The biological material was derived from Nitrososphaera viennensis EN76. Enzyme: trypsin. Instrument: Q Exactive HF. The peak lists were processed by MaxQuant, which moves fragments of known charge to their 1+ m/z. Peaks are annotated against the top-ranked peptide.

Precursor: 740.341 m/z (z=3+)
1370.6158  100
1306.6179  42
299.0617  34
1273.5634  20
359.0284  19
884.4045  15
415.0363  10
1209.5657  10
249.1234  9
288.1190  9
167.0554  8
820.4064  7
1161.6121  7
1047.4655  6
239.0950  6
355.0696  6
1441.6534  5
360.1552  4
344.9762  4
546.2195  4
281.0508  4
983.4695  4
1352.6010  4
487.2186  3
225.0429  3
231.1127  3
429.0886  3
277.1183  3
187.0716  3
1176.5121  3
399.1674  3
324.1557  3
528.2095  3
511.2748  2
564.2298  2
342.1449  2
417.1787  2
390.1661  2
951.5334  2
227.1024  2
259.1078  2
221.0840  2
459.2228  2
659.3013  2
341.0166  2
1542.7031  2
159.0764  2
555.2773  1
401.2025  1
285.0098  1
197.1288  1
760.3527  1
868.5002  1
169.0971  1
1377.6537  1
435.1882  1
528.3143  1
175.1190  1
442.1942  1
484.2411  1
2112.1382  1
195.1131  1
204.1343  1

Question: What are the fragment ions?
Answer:
159.0764: TG internal
169.0971: AP internal
175.1190: y1
187.0716: GE internal
195.1131: PP internal
227.1024: PE internal
249.1234: a2
259.1078: b2-H2O
277.1183: b2
288.1190: TGE internal
324.1557: PPE internal
360.1552: b3-H2O
390.1661: PEY internal
401.2025: TGEI internal
417.1787: b4-H2O
435.1882: b4
487.2186: PPEY internal
511.2748: y4
546.2195: b5-H2O
564.2298: b5
659.3013: b6-H2O
760.3527: b7-H2O
820.4064: y7-CH4SO
884.4045: y7
983.4695: y8-CH4SO
1047.4655: y8
1176.5121: y9
1209.5657: y10-CH4SO
1273.5634: y10
1306.6179: y11-CH4SO
1352.6010: y11-H2O
1370.6158: y11
1377.6537: y12-CH4SO
1441.6534: y12
1542.7031: y13

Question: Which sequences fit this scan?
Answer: EFTGEITAPPEYPM[Oxidation]EHAQR
Probability correct: 99%
Could also be: -

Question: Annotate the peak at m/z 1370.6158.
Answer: The peak at m/z 1370.6158 comes from y11, that is, the last 11 residues (PPEYPMEHAQR), charge 1+.

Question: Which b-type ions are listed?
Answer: b2, b4 and b5.

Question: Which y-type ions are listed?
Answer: y1, y4, y7, y8, y9, y10, y11, y12 and y13.